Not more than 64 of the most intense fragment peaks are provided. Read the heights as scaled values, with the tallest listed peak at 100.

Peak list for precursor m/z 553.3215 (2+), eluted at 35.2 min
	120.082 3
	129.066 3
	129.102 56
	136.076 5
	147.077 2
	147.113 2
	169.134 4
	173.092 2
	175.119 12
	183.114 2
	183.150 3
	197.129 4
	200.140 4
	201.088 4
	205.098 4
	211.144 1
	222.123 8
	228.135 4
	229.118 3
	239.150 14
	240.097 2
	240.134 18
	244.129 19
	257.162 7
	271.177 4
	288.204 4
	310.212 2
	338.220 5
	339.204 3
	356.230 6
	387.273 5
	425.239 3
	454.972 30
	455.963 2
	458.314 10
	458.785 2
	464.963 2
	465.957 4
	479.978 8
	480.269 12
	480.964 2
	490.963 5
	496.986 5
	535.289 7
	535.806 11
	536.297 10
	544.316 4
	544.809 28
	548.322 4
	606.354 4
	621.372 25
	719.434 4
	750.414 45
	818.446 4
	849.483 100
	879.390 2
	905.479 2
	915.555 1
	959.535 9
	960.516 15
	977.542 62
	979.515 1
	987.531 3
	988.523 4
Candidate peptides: {"KQVEYAVLR": 0.99}
Modified residues: none | Elemental formula: C50H84N14O14 | Bonds covered: 8 of 8 | Residues whose order the peaks leave open: none
Fragment matches:
175.119  y1
288.204  y2
387.273  y3
458.314  y4
621.372  y5
750.414  y6
849.483  y7
977.542  y8
257.162  b2
356.230  b3
818.446  b7
271.177  y2-NH3
959.535  y8-H2O
960.516  y8-NH3
480.269  y8-H2O(2+)
239.150  b2-H2O
240.134  b2-NH3
338.220  b3-H2O
339.204  b3-NH3
544.316  p-H2O(2+)
544.809  p-NH3(2+)
200.140  internal QV-CO
228.135  internal QV
229.118  internal VE
136.076  immonium Y

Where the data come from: The sample originates from Homo sapiens. Proteins were proteolysed with trypsin. Fragmented by HCD.